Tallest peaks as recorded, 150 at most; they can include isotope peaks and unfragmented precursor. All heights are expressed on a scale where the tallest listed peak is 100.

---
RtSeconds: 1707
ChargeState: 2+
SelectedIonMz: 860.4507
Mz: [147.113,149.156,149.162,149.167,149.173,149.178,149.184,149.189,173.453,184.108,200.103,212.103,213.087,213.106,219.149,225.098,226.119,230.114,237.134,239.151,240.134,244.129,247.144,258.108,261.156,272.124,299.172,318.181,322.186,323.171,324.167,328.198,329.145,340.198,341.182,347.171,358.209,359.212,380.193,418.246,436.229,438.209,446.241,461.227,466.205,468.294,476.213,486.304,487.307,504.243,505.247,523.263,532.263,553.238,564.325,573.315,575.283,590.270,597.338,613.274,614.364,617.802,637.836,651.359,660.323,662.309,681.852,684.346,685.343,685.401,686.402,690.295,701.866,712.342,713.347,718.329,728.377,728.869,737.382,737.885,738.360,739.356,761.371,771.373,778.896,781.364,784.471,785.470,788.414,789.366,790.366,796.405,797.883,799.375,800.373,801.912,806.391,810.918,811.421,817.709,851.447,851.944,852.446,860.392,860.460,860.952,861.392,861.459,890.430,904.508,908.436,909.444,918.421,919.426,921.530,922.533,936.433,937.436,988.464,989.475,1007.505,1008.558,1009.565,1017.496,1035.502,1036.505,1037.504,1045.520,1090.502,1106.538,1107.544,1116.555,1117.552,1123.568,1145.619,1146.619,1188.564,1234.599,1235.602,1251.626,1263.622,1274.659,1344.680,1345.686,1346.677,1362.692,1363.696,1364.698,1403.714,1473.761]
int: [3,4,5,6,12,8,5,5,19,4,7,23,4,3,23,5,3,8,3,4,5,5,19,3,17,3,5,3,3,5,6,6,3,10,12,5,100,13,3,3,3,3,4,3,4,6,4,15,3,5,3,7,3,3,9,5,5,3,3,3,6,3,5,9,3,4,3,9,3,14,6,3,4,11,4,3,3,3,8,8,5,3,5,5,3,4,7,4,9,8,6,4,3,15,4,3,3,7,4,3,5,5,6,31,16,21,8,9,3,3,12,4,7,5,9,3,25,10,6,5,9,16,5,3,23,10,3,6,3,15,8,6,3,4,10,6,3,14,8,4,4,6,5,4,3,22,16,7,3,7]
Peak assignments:
| m/z | ion |
|---|---|
| 147.113 | y1 |
| 184.108 | PN-CO internal |
| 200.103 | AQ internal |
| 212.103 | PN internal |
| 213.106 | PN internal M+1 |
| 219.149 | a2 |
| 225.098 | HS internal |
| 237.134 | HV internal |
| 244.129 | y2-NH3 |
| 247.144 | b2 |
| 258.108 | GAE internal |
| 261.156 | y2 |
| 299.172 | VAQ internal |
| 318.181 | b3 |
| 324.167 | SHV internal |
| 328.198 | AQK internal |
| 329.145 | AGAE internal |
| 340.198 | y3-H2O |
| 341.182 | y3-NH3 |
| 347.171 | FAGA internal |
| 358.209 | y3 |
| 359.212 | y3 M+1 |
| 418.246 | a5 |
| 436.229 | HVAQ internal |
| 446.241 | b5 |
| 461.227 | HSHV internal |
| 468.294 | y4-H2O |
| 486.304 | y4 |
| 487.307 | y4 M+1 |
| 573.315 | y10++ |
| 575.283 | b6 |
| 597.338 | y5-NH3 |
| 614.364 | y5 |
| 617.802 | b12++ |
| 637.836 | y11++ |
| 681.852 | b13++ |
| 684.346 | a7 |
| 685.343 | a7 M+1 |
| 685.401 | y6 |
| 686.402 | y6 M+1 |
| 701.866 | y13++ |
| 712.342 | b7 |
| 713.347 | b7 M+1 |
| 728.377 | y14-H2O++ |
| 728.869 | y14-NH3++ |
| 737.382 | y14++ |
| 737.885 | y14++ M+1 |
| 781.364 | b8-H2O |
| 784.471 | y7 |
| 785.470 | y7 M+1 |
| 799.375 | b8 |
| 800.373 | b8 M+1 |
| 801.912 | y15-H2O++ |
| 810.918 | y15++ |
| 811.421 | y15++ M+1 |
| 851.447 | prec-H2O++ |
| 851.944 | prec-H2O++ M+1 |
| 852.446 | prec-H2O++ M+2 |
| 904.508 | y8-NH3 |
| 908.436 | a9 |
| 909.444 | a9 M+1 |
| 918.421 | b9-H2O |
| 919.426 | b9-H2O M+1 |
| 921.530 | y8 |
| 922.533 | y8 M+1 |
| 936.433 | b9 |
| 937.436 | b9 M+1 |
| 1007.505 | a10 |
| 1008.558 | y9 |
| 1009.565 | y9 M+1 |
| 1017.496 | b10-H2O |
| 1035.502 | b10 |
| 1036.505 | b10 M+1 |
| 1037.504 | b10 M+2 |
| 1106.538 | b11 |
| 1107.544 | b11 M+1 |
| 1145.619 | y10 |
| 1146.619 | y10 M+1 |
| 1234.599 | b12 |
| 1235.602 | b12 M+1 |
| 1274.659 | y11 |
| 1344.680 | b13-H2O |
| 1345.686 | b13-H2O M+1 |
| 1362.692 | b13 |
| 1363.696 | b13 M+1 |
| 1364.698 | b13 M+2 |
| 1473.761 | y14 |
Sequence: VFAGAEHSHVAQKPNK
Match probability: 99%
Other contenders: none
Modifications: none
Elemental formula: C76H118N24O22
Mass error: +0.9 ppm
Intensity explained: 68%
Bond coverage: 14 of 15
Order taken from the database: G4-A5

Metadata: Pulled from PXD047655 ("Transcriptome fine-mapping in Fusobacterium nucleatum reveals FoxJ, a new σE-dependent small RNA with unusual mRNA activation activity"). Sample: Fusobacterium nucleatum subsp. nucleatum ATCC 23726. Recorded for this sample: strain: ATCC 23726; material: cells; genome: NZ_CP028109.1. Protein cleavage by trypsin. Setup: Orbitrap Fusion, HCD.